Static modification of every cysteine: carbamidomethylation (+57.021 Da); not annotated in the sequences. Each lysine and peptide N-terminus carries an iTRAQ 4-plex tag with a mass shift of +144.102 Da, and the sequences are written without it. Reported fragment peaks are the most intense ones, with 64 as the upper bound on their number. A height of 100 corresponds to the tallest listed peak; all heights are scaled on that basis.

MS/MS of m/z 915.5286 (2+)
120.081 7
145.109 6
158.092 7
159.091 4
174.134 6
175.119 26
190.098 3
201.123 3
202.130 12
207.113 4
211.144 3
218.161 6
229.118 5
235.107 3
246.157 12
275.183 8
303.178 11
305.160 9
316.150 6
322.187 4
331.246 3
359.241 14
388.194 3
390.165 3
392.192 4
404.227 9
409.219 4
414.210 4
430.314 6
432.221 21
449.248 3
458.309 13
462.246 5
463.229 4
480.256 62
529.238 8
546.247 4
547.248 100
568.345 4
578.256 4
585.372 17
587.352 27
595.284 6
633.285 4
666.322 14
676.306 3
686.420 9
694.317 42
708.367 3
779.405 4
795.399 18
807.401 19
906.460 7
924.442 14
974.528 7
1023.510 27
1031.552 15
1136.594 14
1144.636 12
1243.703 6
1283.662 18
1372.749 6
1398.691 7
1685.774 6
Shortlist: {"TLVEVLGPYEPLLSR": 0.99}
Mods: only the fixed ones; Molecular formula: C82[13C]3H140N19[15N]O24; Monoisotopic mass: 1829.0420 Da; Matched intensity: 27%; Bond coverage: 9 of 14; From protein: Reticulophagy regulator 3 (Retreg3, Q9CQV4); Location: 41-55; Organism: Mus musculus; Observed mass: 1829.043 Da; Order taken from the database: P8-E10, P11-S14
Fragment assignments:
120.081 7 unassigned
145.109 6 intact tag
158.092 7 y1-NH3+
159.091 4 unassigned
174.134 6 unassigned
175.119 26 y1+
190.098 3 unassigned
201.123 3 unassigned
202.130 12 unassigned
207.113 4 unassigned
211.144 3 unassigned
218.161 6 a1+
229.118 5 unassigned
235.107 3 unassigned
246.157 12 b1+
275.183 8 unassigned
303.178 11 unassigned
305.160 9 unassigned
316.150 6 unassigned
322.187 4 unassigned
331.246 3 a2+
359.241 14 b2+
388.194 3 unassigned
390.165 3 int. PYE
392.192 4 unassigned
404.227 9 unassigned
409.219 4 unassigned
414.210 4 unassigned
430.314 6 a3+
432.221 21 unassigned
449.248 3 unassigned
458.309 13 b3+
462.246 5 unassigned
463.229 4 unassigned
480.256 62 unassigned
529.238 8 unassigned
546.247 4 unassigned
547.248 100 unassigned
568.345 4 y5-NH3+
578.256 4 unassigned
585.372 17 y5+
587.352 27 b4+
595.284 6 unassigned
633.285 4 unassigned
666.322 14 unassigned
676.306 3 unassigned
686.420 9 b5+
694.317 42 unassigned
708.367 3 unassigned
779.405 4 unassigned
795.399 18 unassigned
807.401 19 unassigned
906.460 7 unassigned
924.442 14 unassigned
974.528 7 y8+
1023.510 27 unassigned
1031.552 15 y9+
1136.594 14 unassigned
1144.636 12 y10+
1243.703 6 y11+
1283.662 18 unassigned
1372.749 6 y12+
1398.691 7 unassigned
1685.774 6 unassigned

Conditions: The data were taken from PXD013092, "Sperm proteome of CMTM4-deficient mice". The origin of the sample is Mus musculus. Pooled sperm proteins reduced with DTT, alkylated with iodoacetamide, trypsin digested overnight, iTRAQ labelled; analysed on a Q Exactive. Sample conditions: material: sperm; itraq mix: Cmtm4 knockout and wild type. Proteins were digested with trypsin. Instrument: Q Exactive.